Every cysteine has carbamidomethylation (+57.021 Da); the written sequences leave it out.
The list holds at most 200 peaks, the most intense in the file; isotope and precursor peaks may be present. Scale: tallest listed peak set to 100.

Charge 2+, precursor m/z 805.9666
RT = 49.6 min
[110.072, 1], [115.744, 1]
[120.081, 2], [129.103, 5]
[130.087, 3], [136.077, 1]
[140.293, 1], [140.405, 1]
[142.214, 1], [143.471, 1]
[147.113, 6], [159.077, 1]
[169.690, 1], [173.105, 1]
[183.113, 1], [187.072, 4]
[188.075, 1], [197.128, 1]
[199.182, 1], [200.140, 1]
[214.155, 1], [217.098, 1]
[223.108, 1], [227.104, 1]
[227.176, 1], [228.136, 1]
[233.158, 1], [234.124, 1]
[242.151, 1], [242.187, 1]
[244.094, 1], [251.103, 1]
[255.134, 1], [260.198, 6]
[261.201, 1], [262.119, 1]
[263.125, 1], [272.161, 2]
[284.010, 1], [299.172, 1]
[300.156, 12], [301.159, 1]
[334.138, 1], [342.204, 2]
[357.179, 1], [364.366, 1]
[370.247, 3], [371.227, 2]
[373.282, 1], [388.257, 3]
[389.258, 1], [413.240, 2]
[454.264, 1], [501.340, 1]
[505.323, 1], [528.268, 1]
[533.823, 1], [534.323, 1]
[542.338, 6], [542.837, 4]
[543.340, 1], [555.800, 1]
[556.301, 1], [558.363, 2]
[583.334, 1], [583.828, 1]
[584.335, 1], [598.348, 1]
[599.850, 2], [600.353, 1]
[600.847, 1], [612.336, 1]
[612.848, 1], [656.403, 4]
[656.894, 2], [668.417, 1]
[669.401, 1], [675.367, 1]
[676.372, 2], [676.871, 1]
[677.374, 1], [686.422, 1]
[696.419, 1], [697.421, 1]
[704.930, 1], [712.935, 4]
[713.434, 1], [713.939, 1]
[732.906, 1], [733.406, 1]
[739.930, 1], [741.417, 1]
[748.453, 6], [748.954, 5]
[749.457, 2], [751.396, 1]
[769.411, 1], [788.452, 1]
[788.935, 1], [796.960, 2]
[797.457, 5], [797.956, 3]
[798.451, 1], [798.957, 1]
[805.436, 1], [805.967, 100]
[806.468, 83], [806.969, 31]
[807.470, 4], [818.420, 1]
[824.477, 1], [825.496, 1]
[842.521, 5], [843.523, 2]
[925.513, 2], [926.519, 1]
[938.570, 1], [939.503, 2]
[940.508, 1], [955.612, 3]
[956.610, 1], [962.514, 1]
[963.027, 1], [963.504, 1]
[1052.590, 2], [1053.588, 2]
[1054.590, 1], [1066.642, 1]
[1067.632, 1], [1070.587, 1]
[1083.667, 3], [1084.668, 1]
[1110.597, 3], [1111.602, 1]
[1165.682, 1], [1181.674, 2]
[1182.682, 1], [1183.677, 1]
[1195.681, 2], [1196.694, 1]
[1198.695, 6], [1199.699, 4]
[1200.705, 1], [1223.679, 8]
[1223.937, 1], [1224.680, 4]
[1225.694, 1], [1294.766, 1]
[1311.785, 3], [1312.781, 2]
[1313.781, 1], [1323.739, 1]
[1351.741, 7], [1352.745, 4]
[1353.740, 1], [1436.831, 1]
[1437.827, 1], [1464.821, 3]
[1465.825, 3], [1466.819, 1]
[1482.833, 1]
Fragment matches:
805.967 → prec 2+
806.468 → prec 2+ isotope
806.969 → prec 2+ 2nd isotope
300.156 → b3
1223.679 → b11
1351.741 → b12
748.453 → y13 2+
542.338 → y9 2+
260.198 → y2
147.113 → y1
1198.695 → y10
797.457 → prec-NH3 2+
748.954 → y13 2+ isotope
129.103 → y1-H2O
842.521 → y7
187.072 → b2
712.935 → y12 2+
807.470 → prec 2+ 3rd isotope
1224.680 → b11 isotope
1352.745 → b12 isotope
542.837 → y9 2+ isotope
1199.699 → y10 isotope
1464.821 → b13
1083.667 → y9
797.956 → prec-NH3 2+ isotope
1311.785 → y11
1465.825 → b13 isotope
955.612 → y8
130.087 → y1-NH3
1110.597 → b10
370.247 → y3-H2O
388.257 → y3
925.513 → b8
413.240 → b4
371.227 → y3-NH3
1312.781 → y11 isotope
1181.674 → y10-NH3
749.457 → y13 2+ 2nd isotope
1195.681 → a11
843.523 → y7 isotope
599.850 → y10 2+
558.363 → y5
342.204 → int. LLD
796.960 → prec-H2O 2+
676.372 → b12 2+
272.161 → a3
713.434 → y12 2+ isotope
1323.739 → a12
926.519 → b8 isotope
159.077 → a2
301.159 → b3 isotope
1111.602 → b10 isotope
1084.668 → y9 isotope
956.610 → y8 isotope
1353.740 → b12 2nd isotope
1436.831 → a13
686.422 → y6
555.800 → b10 2+
1200.705 → y10 2nd isotope
825.496 → y7-NH3
528.268 → b5
1313.781 → y11 2nd isotope
501.340 → y4
261.201 → y2 isotope
533.823 → y9-NH3 2+
713.939 → y12 2+ 2nd isotope
242.187 → y2-H2O
798.451 → prec-NH3 2+ 2nd isotope
242.151 → int. QI
1182.682 → y10-NH3 isotope
769.411 → b7
1066.642 → y9-NH3
798.957 → prec-NH3 2+ 3rd isotope
1437.827 → a13 isotope
1183.677 → y10-NH3 2nd isotope
556.301 → b10 2+ isotope
299.172 → int. QGI
600.353 → y10 2+ isotope
357.179 → int. LDQ
1196.694 → a11 isotope
676.871 → b12 2+ isotope
1466.819 → b13 2nd isotope
214.155 → int. QI-CO
677.374 → b12 2+ 2nd isotope
543.340 → y9 2+ 2nd isotope
669.401 → y6-NH3
534.323 → y9-NH3 2+ isotope
612.336 → b11 2+
244.094 → int. DQ
389.258 → y3 isotope
741.417 → a7
751.396 → b7-H2O
188.075 → b2 isotope
227.176 → int. LL
199.182 → int. LL-CO
Peptide matches:
#1 DALLDQIRQGIQLK: 99%
Mods: none; Precursor mass error: +2.2 ppm; Taxon: Homo sapiens; Neutral mass: 1609.919 Da

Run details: The analysed material came from Homo sapiens. Digested with trypsin. The method of fragmentation was HCD.